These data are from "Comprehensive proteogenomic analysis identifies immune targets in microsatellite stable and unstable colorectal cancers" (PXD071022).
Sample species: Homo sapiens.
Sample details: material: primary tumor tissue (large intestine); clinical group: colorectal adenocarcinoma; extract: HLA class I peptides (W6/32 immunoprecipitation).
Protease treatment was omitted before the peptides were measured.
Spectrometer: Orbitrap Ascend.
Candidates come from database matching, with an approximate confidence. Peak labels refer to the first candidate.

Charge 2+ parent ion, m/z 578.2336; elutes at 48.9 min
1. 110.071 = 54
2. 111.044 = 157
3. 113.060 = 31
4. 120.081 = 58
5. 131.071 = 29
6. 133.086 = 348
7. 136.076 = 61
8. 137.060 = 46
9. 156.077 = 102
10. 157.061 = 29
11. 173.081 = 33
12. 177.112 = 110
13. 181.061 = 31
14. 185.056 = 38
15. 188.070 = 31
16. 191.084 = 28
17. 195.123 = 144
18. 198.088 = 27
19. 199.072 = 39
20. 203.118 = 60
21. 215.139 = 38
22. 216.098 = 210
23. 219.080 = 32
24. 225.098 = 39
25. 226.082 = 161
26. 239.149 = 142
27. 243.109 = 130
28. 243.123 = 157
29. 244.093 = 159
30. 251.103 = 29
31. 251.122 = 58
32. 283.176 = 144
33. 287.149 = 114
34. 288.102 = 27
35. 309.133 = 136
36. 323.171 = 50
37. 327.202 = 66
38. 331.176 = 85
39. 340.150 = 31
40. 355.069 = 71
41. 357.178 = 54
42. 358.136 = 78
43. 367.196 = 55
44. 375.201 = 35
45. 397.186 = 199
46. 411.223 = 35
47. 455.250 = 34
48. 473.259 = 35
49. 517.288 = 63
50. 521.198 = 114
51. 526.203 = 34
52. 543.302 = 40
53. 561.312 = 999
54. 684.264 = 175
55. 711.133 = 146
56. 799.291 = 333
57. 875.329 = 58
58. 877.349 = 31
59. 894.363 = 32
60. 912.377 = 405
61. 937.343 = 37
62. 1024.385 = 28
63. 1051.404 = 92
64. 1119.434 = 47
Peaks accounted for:
- 110.071: imm(H)
- 136.076: imm(Y)
- 156.077: y1
- 216.098: a2
- 225.098: y2-H2O
- 226.082: b2-H2O
- 243.109: y2
- 244.093: b2
- 340.150: b3-NH3
- 357.178: b3
- 358.136: y3
- 521.198: y4
- 684.264: y5
- 799.291: y6
- 894.363: y7-H2O
- 912.377: y7
Suggested sequence: NELDYYDSH
Probability: 0.99
Mods: none
Monoisotopic mass: 1154.4516 Da
Precursor error: +0.9 ppm
Explained intensity: 33%
Order not shown by the fragments: N1-E2